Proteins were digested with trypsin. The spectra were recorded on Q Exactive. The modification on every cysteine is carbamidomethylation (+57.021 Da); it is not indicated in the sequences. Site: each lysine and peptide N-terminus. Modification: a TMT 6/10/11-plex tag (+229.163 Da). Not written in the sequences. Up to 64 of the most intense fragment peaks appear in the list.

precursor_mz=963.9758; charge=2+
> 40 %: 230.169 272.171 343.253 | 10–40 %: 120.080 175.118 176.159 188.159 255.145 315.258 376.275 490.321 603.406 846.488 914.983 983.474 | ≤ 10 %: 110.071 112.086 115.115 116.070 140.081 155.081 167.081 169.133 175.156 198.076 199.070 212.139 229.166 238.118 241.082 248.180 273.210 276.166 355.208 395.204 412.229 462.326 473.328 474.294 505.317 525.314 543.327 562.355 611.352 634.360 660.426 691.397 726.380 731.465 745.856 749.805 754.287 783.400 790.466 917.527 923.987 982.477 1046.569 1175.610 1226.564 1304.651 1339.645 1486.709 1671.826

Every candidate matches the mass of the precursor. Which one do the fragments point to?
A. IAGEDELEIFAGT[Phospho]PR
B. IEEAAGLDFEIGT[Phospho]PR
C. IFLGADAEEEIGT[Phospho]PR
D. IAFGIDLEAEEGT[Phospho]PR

Option C: IFLGADAEEEIGT[Phospho]PR.

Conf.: secure
Annotated peaks:
| m/z | ion |
|---|---|
| 112.086 | imm(R-NH3) |
| 120.080 | imm(F) |
| 175.118 | y1 |
| 230.169 | tag ion |
| 255.145 | y2-NH3 |
| 272.171 | y2 |
| 315.258 | a1 |
| 343.253 | b1 |
| 355.208 | y3-H3PO4 |
| 412.229 | y4-H3PO4 |
| 462.326 | a2 |
| 490.321 | b2 |
| 525.314 | y5-H3PO4 |
| 603.406 | b3 |
| 660.426 | b4 |
| 731.465 | b5 |
| 783.400 | y7-H3PO4 |
| 846.488 | b6 |
| 914.983 | parent-H3PO4++ |
| 917.527 | b7 |
| 983.474 | y9-H3PO4 |
| 1046.569 | b8 |
| 1175.610 | b9 |
| 1226.564 | y12-H3PO4 |
| 1304.651 | b10 |
| 1339.645 | y13-H3PO4 |
| 1486.709 | y14-H3PO4 |